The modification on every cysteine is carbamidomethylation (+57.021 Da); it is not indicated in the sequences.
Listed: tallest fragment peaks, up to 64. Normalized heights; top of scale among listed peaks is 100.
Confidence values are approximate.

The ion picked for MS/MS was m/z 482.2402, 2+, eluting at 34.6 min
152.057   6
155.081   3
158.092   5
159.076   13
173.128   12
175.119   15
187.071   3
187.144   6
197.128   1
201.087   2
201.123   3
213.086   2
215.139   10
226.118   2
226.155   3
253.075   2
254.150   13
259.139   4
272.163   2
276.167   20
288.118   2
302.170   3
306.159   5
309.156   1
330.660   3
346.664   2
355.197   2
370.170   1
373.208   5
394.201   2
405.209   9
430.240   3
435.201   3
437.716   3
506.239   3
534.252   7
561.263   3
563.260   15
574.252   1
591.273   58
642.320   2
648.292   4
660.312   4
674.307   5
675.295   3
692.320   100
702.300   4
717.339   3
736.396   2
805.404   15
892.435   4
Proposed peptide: ASITGEETR 99%
Modified residues: none
Formula: C38H66N12O17
Precursor mass error: -1.1 ppm
Share of listed intensity explained: 81%
Bond coverage: 8 of 8
Observed mass: 962.466 Da
Labelled peaks: y1-NH3 158.09, b2 159.08, int(SI-CO) 173.13, y1 175.12, int(GE) 187.07, int(IT-CO) 187.14, int(IT-H2O) 197.13, int(SI) 201.12, int(IT) 215.14, b3-H2O 254.15, y2-NH3 259.14, b3 272.16, y2 276.17, int(TGE) 288.12, int(SIT) 302.17, y6^2 346.66, b4-H2O 355.20, b4 373.21, y7-H2O^2 394.20, y3 405.21, y8-H2O^2 437.72, y4 534.25, y5-NH3 574.25, y5 591.27, y6-H2O 674.31, y6-NH3 675.30, y6 692.32, y7 805.40, y8 892.44
Looks chimeric with: ECKPTNGPGAEMR/3 at m/z 482.89, with y2 306.16, y3 435.20, y4 506.24, y5 563.26, y6 660.31, y7 717.34

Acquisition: Species in the dataset: Alteromonas macleodii and Ruegeria pomeroyi DSS-3. Experimental condition: strain: DSS-3; material: cells; medium: glucose + acetate. Cleaved with trypsin. The spectra were recorded on Orbitrap Fusion.